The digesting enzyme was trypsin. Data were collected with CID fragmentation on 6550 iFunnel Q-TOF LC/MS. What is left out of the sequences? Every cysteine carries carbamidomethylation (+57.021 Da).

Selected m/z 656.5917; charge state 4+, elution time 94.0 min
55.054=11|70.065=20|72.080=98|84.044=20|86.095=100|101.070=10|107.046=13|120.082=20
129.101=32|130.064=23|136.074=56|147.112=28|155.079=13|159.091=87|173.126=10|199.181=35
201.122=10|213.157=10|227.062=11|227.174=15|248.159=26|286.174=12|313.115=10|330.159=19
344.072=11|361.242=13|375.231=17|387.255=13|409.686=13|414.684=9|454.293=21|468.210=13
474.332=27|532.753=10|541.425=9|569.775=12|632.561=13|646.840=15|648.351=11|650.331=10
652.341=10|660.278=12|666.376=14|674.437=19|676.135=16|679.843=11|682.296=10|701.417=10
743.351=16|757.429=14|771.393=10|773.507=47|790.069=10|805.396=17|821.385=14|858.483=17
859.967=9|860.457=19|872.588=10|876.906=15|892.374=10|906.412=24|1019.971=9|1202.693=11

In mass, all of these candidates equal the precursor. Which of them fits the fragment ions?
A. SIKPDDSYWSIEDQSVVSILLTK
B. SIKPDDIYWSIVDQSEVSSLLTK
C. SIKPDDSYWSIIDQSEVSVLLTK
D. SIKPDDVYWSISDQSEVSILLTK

A

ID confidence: 99%
Fragment annotation: 70.065 P immonium, 72.080 V immonium, 84.044 E-H2O immonium, 86.095 L/I immonium, 101.070 Q immonium, 129.101 y1-H2O, 136.074 Y immonium, 147.112 y1, 159.091 W immonium, 173.126 a2, 199.181 internal IL-CO, 201.122 b2, 227.174 internal IL, 248.159 y2, 286.174 internal SVV, 361.242 y3, 387.255 y7++, 474.332 y4, 666.376 y12++, 674.437 y6, 743.351 b7, 757.429 y14-H2O++, 773.507 y7, 906.412 b8, 1202.693 y11